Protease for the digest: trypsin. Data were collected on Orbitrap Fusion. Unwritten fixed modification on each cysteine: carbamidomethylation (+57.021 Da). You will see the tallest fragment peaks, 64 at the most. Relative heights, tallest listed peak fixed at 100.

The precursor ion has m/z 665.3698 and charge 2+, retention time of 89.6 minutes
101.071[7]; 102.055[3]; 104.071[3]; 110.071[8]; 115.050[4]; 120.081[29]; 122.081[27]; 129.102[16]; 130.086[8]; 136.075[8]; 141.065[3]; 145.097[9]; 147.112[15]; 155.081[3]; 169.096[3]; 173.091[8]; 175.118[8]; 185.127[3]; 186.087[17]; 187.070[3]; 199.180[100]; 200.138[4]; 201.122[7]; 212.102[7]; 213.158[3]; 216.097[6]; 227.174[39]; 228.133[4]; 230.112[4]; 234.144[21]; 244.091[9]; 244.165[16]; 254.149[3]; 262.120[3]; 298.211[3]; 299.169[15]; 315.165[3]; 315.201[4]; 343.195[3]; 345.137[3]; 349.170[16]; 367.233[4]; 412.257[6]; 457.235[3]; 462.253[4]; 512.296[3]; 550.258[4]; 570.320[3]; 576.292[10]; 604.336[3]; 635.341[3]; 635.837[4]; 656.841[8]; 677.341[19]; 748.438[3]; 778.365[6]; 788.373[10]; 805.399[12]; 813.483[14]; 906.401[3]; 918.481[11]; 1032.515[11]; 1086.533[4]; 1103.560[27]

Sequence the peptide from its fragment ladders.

With m/z 665.3698 and charge 2+, the precursor has a neutral mass of 1328.725 Da.

y ladder as read from the C-terminus, with water plus a proton (19.018) as the base:
y1 147.112: +128.094 = K
y2 234.144: +87.032 = S
y3 349.170: +115.026 = D
y4 462.253: +113.083 = L/I
y5 576.292: +114.039 = N
y6 677.341: +101.049 = T
y7 805.399: +128.058 = Q
y8 918.481: +113.082 = L/I
y10 1103.560: +185.079 = possibly A + N, or G + Q (order not shown)
Last y ion to whole peptide (MH+): 226.17 = possibly L/I + L/I

From a start of one proton (1.007), the b ions read from the N-terminal end:
b2 227.174: +226.167 = possibly L/I + L/I
b3 298.211: +71.037 = A
b4 412.257: +114.046 = N

The steps fix {226.167}ANLQTNLDSK, where a mass stands for residues that they leave open. Read L as L or I.

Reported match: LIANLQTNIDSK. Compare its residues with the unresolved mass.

LI weighs 226.168, for the gap of 226.167.
Total: 1328.730 Da calculated, 1328.725 Da from the precursor.

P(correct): 99%
Peaks accounted for: 101.071 immonium Q | 129.102 y1-H2O+ | 130.086 y1-NH3+ | 147.112 y1+ | 185.127 internal IA | 186.087 internal AN | 199.180 a2+ | 200.138 internal NL-CO | 212.102 internal QT-H2O | 216.097 internal TN | 227.174 b2+ | 228.133 internal NL | 230.112 internal QT | 234.144 y2+ | 298.211 b3+ | 299.169 internal IAN | 343.195 internal LQT | 349.170 y3+ | 412.257 b4+ | 457.235 internal NLQT | 462.253 y4+ | 576.292 y5+ | 677.341 y6+ | 788.373 y7-NH3+ | 805.399 y7+ | 918.481 y8+ | 1086.533 y10-NH3+ | 1103.560 y10+